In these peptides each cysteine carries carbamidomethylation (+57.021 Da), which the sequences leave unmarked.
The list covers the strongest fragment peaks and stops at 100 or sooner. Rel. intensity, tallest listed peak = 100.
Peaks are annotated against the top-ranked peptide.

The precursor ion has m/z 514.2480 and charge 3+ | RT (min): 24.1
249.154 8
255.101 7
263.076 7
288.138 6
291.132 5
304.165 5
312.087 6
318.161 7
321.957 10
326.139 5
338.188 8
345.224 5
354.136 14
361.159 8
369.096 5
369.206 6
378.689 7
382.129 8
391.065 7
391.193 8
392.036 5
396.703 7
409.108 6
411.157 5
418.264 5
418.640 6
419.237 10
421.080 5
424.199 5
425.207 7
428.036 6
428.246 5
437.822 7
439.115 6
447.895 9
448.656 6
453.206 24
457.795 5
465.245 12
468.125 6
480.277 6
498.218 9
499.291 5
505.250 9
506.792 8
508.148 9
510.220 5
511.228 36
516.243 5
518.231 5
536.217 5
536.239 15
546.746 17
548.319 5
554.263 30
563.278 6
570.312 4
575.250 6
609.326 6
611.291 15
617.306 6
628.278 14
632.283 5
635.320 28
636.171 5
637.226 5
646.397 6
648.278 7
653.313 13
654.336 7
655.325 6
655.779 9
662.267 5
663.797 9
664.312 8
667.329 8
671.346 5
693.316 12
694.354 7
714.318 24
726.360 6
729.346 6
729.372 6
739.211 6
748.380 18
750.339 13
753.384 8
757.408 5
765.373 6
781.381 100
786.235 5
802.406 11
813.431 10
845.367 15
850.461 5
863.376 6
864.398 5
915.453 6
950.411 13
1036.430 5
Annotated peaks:
| m/z | ion |
|---|---|
| 611.291 | y4 |
| 863.376 | y6 +DH |
| 950.411 | y7 +S |
| 511.228 | y8²⁺ +A |
| 546.746 | y9²⁺ +A |
| 628.278 | y10²⁺ +Y |
| 663.797 | y11²⁺ +A |
| 714.318 | y12²⁺ +T |
| 845.367 | y6-H2O |
Best hit: ITAYAASDHLCYR 99%
Formula: C67H101N19O21S; Calculated mass: 1539.7140 Da; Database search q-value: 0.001; Order not shown by the fragments: D8-H9, L10-R13

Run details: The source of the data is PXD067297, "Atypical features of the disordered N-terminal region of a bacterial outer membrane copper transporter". Taxonomy: Caulobacter vibrioides NA1000. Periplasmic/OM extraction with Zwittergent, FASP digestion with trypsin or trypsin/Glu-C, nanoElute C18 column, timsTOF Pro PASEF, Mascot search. Sample conditions: strain: NA1000; medium: PYE. Proteins were digested with trypsin. The mass spectrometer was timsTOF Pro.